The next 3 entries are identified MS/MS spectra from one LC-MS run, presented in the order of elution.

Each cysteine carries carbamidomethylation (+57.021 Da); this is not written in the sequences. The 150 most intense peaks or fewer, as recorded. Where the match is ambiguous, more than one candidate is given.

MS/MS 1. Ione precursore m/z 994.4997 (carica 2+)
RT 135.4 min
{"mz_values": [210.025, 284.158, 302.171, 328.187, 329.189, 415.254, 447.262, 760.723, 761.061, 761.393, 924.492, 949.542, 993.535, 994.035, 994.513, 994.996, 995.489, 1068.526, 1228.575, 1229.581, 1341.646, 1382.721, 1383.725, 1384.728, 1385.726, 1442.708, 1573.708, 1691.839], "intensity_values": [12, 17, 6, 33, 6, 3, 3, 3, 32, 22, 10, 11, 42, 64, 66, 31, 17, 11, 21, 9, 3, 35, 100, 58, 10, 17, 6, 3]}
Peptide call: STLLMTLCGSPQAHSGSIK
Match probability: 90%
Next best: nothing close
Modified residues: only the fixed ones
Intensity explained: 15%
Source protein: High-affinity branched-chain amino acid transport ATP-binding protein (livF-I, Q88NR8)
Position in protein: 41-59
Organism: Pseudomonas putida
Measured neutral mass: 1986.985 Da
Peak identities: y9 (924.492), y11 (1068.526), y12 (1228.575), y13 (1341.646), y14 (1442.708), b3 (302.171), b4 (415.254), b3-H2O (284.158), y12 iso1 (1229.581)

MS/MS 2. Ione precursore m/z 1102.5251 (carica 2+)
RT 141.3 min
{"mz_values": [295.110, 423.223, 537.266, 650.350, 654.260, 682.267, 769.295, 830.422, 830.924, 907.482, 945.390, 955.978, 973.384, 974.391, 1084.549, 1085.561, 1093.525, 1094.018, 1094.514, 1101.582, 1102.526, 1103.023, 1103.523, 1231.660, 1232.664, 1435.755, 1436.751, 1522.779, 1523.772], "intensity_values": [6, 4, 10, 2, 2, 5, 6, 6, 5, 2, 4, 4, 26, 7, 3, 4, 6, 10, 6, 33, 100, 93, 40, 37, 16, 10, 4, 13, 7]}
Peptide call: MYYSHSGFPGGIKEINFEK
Match probability: 99%
Next best: nothing close
Modified residues: none
Intensity explained: 90%
Source protein: Large ribosomal subunit protein uL13 (rplM, Q88N97)
Position in protein: 73-91
Organism: Pseudomonas putida
Measured neutral mass: 2203.036 Da
Peak identities: y3 (423.223), y4 (537.266), y5 (650.350), y7 (907.482), y11 (1231.660), y13 (1435.755), y14 (1522.779), y15++ (830.422), b2 (295.110), b5 (682.267), b6 (769.295), b8 (973.384), a8 (945.390), precursor-H2O++ (1093.525), precursor-NH3++ (1094.018), precursor++ (1102.526), y15++ iso1 (830.924), b8 iso1 (974.391), precursor-NH3++ iso1 (1094.514), precursor++ iso1 (1103.023), precursor++ iso2 (1103.523), y11 iso1 (1232.664), y13 iso1 (1436.751), y14 iso1 (1523.772)

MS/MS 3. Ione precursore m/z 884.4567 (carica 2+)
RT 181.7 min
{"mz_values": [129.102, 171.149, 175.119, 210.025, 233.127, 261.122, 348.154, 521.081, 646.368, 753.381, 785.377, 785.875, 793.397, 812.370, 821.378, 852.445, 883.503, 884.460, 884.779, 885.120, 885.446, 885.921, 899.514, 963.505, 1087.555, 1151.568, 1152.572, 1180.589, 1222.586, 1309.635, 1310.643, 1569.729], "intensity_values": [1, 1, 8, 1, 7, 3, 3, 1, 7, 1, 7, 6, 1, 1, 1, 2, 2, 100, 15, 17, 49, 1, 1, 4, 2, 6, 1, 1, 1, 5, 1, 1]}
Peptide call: VVPYSAGMGLM(ox)PGGIFR
Match probability: 90%
Next best: nothing close
Modified residues: oxidation on M11
Intensity explained: 25%
Source protein: 5-aminovalerate aminotransferase DavT (davT, Q88RB9)
Position in protein: 153-169
Organism: Pseudomonas putida
Measured neutral mass: 1766.899 Da
Peak identities: y1 (175.119), y6 (646.368), y7 (793.397), y9 (963.505), y11 (1151.568), y12 (1222.586), y13 (1309.635), y15 (1569.729), y15++ (785.377), y15-CH4SO++ (753.381), a2 (171.149), precursor-CH4SO++ (852.445), internal PY-CO (233.127), internal PY (261.122), internal PYS (348.154), y15++ iso1 (785.875), y11 iso1 (1152.572), y13 iso1 (1310.643)

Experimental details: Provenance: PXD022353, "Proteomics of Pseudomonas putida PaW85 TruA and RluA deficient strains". Source species: Pseudomonas putida KT2440. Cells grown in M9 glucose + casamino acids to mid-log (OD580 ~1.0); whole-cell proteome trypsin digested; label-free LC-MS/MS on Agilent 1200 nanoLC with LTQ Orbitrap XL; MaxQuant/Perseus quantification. Recorded for this sample: strain: PaW85 (KT2440 isogenic); material: whole cells; genotype: wild type; medium: M9 glucose + casamino acids; time: mid-log phase. Proteolysis: trypsin. Measured on LTQ Orbitrap XL.